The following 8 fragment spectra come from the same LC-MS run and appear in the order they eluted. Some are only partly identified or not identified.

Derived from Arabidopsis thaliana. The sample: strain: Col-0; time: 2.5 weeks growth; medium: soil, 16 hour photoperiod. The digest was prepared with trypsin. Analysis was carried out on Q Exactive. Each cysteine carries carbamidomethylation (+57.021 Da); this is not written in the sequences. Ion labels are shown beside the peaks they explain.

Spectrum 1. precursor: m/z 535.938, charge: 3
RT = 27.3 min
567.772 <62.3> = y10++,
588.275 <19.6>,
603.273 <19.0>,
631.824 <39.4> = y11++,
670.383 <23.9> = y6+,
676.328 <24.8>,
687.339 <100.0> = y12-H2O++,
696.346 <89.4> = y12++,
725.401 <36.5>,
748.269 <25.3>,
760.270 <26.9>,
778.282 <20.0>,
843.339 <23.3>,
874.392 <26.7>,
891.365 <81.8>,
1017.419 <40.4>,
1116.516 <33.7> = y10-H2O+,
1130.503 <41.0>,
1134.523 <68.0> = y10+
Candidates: {"TIEKPVEDPSELPK with an aluminium ion in place of three protons (+23.958 Da); the site is not settled": 0.40, "something else": 0.60}

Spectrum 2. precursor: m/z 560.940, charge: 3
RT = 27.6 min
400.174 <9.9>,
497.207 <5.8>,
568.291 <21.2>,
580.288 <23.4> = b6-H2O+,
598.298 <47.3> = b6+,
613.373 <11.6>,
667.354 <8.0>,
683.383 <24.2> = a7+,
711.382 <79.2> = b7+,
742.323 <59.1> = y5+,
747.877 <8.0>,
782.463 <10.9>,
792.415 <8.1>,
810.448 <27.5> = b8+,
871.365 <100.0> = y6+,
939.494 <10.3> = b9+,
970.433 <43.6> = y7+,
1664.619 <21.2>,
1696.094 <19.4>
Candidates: {"RGEGPTLVECE[Methyl]TYR": 0.30, "RGEGPTLVECETYR[Methyl]": 0.05, "something else": 0.65}

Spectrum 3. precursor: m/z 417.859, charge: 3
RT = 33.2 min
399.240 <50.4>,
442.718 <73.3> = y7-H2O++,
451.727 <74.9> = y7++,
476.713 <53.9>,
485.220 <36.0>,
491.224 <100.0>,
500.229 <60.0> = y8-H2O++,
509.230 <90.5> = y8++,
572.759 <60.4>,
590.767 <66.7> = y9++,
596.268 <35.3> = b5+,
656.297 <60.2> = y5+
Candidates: {"AYDFVSQEIR with an aluminium ion in place of three protons (+23.958 Da) (unlocalised)": 0.40, "something else": 0.60}

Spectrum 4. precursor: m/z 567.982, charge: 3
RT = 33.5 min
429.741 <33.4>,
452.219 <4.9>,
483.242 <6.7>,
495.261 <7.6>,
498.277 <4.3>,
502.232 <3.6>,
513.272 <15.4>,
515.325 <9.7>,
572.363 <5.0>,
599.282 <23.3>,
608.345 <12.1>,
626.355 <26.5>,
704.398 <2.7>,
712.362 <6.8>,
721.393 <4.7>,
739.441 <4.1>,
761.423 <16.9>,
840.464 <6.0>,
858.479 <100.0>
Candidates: no reliable match

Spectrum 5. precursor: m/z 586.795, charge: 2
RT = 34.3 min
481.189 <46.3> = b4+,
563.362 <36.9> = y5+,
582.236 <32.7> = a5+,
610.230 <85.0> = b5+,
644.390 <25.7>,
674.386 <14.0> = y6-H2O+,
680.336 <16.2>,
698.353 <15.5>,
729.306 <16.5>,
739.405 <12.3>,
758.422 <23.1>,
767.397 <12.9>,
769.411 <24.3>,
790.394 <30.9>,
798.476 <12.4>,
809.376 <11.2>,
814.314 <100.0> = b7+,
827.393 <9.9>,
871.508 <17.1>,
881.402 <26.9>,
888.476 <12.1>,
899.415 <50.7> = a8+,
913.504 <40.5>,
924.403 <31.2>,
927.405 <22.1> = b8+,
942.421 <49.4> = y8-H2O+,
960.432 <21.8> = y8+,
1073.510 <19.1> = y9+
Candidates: {"VLDEEFGIVK with an aluminium ion in place of three protons (+23.958 Da) (unlocalised)": 0.90}

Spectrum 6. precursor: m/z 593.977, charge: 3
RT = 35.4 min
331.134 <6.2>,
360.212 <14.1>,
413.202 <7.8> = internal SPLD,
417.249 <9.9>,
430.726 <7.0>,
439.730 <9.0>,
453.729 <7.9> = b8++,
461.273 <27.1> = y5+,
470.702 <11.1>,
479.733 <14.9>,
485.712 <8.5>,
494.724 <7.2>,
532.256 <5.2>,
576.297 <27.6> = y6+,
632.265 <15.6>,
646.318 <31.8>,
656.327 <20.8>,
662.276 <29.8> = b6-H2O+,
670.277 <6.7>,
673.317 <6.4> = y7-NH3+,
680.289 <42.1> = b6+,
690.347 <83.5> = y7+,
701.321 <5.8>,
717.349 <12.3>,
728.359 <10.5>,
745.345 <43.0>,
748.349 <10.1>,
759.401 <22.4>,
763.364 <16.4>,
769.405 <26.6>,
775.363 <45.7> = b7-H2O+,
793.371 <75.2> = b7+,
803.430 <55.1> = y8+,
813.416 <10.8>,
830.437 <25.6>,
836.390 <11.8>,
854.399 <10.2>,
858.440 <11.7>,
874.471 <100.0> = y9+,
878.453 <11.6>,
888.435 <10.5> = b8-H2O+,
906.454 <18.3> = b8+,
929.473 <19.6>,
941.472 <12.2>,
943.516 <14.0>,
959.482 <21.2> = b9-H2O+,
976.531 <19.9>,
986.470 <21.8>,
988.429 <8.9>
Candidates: {"KDSPLDIIAINDTGGVK, carrying an aluminium ion in place of three protons (+23.958 Da) at an undetermined site": 0.40, "something else": 0.60}

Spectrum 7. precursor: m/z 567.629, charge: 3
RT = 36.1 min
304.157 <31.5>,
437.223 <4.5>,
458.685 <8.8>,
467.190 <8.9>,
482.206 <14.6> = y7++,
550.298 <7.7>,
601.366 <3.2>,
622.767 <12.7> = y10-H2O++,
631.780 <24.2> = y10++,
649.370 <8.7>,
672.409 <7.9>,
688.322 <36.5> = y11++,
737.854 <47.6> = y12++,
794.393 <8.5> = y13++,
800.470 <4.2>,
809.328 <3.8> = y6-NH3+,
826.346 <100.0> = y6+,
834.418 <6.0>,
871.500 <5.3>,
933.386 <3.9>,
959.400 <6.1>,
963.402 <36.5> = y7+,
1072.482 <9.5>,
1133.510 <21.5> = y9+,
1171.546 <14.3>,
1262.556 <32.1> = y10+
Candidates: {"ILVIEGLHPM[Dioxidation]FDER": 0.85, "something else": 0.15}

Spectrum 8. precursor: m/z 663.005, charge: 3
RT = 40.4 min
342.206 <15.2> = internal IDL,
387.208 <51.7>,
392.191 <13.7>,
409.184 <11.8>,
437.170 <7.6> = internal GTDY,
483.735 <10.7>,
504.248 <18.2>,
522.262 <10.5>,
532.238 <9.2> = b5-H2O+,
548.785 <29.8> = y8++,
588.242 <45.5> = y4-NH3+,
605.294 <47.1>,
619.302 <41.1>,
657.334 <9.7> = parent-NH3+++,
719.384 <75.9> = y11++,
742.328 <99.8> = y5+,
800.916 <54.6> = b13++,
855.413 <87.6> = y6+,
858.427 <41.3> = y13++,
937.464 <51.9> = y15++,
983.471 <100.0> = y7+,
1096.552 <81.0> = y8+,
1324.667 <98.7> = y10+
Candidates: {"LGTDYIDLLQIHW[Dioxidation]PDR": 0.90}